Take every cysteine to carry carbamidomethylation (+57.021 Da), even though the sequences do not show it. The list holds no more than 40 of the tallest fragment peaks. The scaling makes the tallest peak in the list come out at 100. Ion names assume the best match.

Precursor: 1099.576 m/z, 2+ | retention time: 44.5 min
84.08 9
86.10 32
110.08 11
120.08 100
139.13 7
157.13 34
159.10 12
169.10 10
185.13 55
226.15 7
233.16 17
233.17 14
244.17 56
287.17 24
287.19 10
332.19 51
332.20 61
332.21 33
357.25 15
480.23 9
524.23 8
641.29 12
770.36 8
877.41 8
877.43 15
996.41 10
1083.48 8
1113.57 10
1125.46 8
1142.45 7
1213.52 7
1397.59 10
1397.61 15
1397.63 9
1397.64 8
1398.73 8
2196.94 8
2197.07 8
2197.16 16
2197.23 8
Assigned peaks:
* 244.17 = y2 +PK
* 357.25 = y3 +I
* 1113.57 = y10
* 1398.73 = y12 +WV
* 877.43 = y16++
* 185.13 = b2 +AL
* 332.20 = b3 +F
* 226.15 = y2-H2O
* 157.13 = a2
* 86.10 = immonium L/I
* 120.08 = immonium F
Call: ALFIPNGSWVENEEAAIIPK - strong
Mods: none; Formula: C102H156N24O30; Theoretical neutral mass: 2197.1419 Da; Explained intensity: 52%; Bond coverage: 7 of 19; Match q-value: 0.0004; Source protein: ABC transporter, substrate-binding protein (Cluster 1, maltose/g3p/polyamine/iron) (ngcE, A0A2U8NJH3); Protein positions: 308-327; Species: Streptomyces globisporus; Neutral mass: 2197.137 Da; Residues the ladder does not order: A1-L2, P5-S8, W9-V10, E11-I17, P19-K20

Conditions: In terms of species, the sample is from Streptomyces globisporus. Experimental condition: material: mycelium; setting: rhizosphere isolate of wild medicinal plants; medium: ISP-4 broth; time: 3 days growth; extract: intracellular proteins, tryptic digest. The protease used was trypsin. Instrument: TripleTOF 5600.